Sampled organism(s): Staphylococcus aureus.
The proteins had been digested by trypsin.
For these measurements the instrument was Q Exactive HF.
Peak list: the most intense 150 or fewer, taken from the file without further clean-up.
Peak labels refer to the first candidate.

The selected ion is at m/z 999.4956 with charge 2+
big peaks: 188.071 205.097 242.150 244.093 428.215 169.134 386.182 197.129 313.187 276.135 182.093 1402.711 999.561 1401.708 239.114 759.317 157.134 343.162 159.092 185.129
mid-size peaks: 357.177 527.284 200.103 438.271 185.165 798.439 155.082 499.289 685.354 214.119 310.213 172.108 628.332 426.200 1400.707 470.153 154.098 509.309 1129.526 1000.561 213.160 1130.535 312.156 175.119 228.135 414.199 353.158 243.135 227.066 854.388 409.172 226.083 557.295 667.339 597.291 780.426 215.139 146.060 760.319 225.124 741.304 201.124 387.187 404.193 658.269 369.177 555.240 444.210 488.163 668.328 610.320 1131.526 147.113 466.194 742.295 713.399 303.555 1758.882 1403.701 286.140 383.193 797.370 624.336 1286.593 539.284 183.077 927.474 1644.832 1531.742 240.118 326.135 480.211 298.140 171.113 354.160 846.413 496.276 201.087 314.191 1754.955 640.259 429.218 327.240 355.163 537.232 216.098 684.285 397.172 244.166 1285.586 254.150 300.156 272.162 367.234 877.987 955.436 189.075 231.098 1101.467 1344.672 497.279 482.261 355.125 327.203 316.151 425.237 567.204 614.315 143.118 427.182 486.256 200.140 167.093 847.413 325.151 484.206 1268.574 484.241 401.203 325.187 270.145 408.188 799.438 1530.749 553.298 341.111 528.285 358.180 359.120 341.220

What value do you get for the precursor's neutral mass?
Subtract 1.00728 from the m/z and multiply the result by 2: 1996.977 Da.

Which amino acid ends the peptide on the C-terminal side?
The residue is tryptophan (W).

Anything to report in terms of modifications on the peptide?
The answer is no.

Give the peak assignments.
205.097 (y1), 276.135 (y2), 404.193 (y3), 713.399 (y6), 185.129 (b2), 313.187 (b3), 428.215 (b4), 527.284 (b5), 628.332 (b6), 685.354 (b7), 798.439 (b8), 927.474 (b9), 1285.586 (b12), 386.182 (y3-18), 610.320 (b6-18), 667.339 (b7-18), 668.328 (b7-17), 780.426 (b8-18), 1268.574 (b12-17), 157.134 (a2), 499.289 (a5), 254.150 (TGL-18 internal), 272.162 (TGL internal), 298.140 (DVT-18 internal), 300.156 (GLE internal), 310.213 (PVI internal), 312.156 (DPV internal), 316.151 (DVT internal), 341.111 (END-18 internal), 341.220 (VIQ internal), 343.162 (QDV internal), 357.177 (IQD internal), 359.120 (END internal), 401.203 (TGLE internal), 425.237 (DPVI internal), 426.200 (NDPV internal), 438.271 (PVIQ internal), 444.210 (QDVT internal), 488.163 (EEND internal), 509.309 (PVIQA internal), 159.092 (immonium W), 314.191 (b3 13C), 358.180 (IQD internal 13C), 387.187 (y3-18 13C), 429.218 (b4 13C), 528.285 (b5 13C), 799.438 (b8 13C), 1286.593 (b12 13C)

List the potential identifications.
AIQDVTGLEENDPVIQAW
P(correct): 99%

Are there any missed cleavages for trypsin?
Missed cleavages: none.

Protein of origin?
nitric oxide dioxygenase (CV021_03475, A0A7Z1SDG5), residues 105 to 122; the same sequence is also encoded elsewhere (other genes: 8).

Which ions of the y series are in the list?
y1, y2, y3 and y6.

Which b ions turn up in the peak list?
b2, b3, b4, b5, b6, b7, b8, b9 and b12.